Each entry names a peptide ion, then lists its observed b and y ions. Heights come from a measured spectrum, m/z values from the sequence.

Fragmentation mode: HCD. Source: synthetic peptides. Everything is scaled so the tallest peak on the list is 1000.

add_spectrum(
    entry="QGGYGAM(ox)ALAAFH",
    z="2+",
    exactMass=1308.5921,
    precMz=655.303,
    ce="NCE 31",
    peak_list=[(156.077, 1000, "y1"), (186.087, 120, "b2"), (243.109, 110, "b3"), (303.145, 300, "y2"), (374.182, 240, "y3"), (388.692, 50, "y7^2+"), (406.172, 50, "b4"), (445.219, 310, "y4"), (534.253, 60, "y10^2+"), (558.303, 170, "y5"), (629.341, 230, "y6"), (776.376, 190, "y7"), (847.413, 140, "y8"), (904.435, 250, "y9"), (1067.498, 30, "y10"), (1124.519, 40, "y11"), (1181.541, 30, "y12")]
)

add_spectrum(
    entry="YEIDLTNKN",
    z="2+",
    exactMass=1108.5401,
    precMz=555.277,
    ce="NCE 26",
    peak_list=[(133.061, 90, "y1"), (261.156, 80, "y2"), (293.113, 1000, "b2"), (375.199, 100, "y3"), (406.197, 60, "b3"), (409.224, 60, "y7^2+"), (476.246, 210, "y4"), (521.224, 120, "b4"), (589.330, 190, "y5"), (634.308, 30, "b5"), (704.357, 530, "y6"), (735.356, 20, "b6"), (817.441, 1000, "y7"), (946.484, 180, "y8"), (977.494, 30, "b8")]
)

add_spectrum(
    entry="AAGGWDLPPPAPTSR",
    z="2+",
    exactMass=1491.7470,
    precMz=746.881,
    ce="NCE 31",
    peak_list=[(175.119, 40, "y1"), (257.124, 20, "b4"), (262.151, 10, "y2"), (363.199, 80, "y3"), (411.727, 90, "y8^2+"), (443.204, 30, "b5"), (460.251, 50, "y4"), (558.231, 60, "b6"), (628.341, 60, "y6"), (671.315, 50, "b7"), (725.394, 160, "y7"), (768.367, 10, "b8"), (822.447, 1000, "y8"), (935.531, 100, "y9"), (1050.558, 120, "y10"), (1231.611, 10, "b13"), (1236.637, 20, "y11")]
)

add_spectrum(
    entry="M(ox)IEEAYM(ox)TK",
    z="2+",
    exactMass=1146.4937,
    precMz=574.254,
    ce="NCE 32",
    peak_list=[(147.113, 110, "y1"), (248.160, 280, "y2"), (261.127, 570, "b2"), (315.152, 10, "y5^2+"), (390.169, 400, "b3"), (395.196, 380, "y3"), (500.736, 30, "y8^2+"), (519.212, 70, "b4"), (558.259, 440, "y4"), (590.249, 40, "b5"), (629.296, 480, "y5"), (753.312, 20, "b6"), (758.339, 500, "y6"), (887.382, 1000, "y7"), (1000.466, 120, "y8")]
)

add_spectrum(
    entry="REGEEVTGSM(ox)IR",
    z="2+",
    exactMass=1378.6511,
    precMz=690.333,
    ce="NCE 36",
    peak_list=[(175.119, 1000, "y1"), (286.151, 160, "b2"), (288.203, 210, "y2"), (343.172, 30, "b3"), (401.190, 90, "b7^2+"), (472.215, 250, "b4"), (473.217, 90, "b9^2+"), (579.292, 20, "y5"), (601.258, 340, "b5"), (680.340, 100, "y6"), (700.326, 350, "b6"), (779.408, 90, "y7"), (801.374, 180, "b7"), (858.395, 200, "b8"), (908.451, 100, "y8"), (945.427, 270, "b9"), (1092.463, 150, "b10"), (1094.515, 30, "y10"), (1205.547, 20, "b11"), (1223.557, 60, "y11")]
)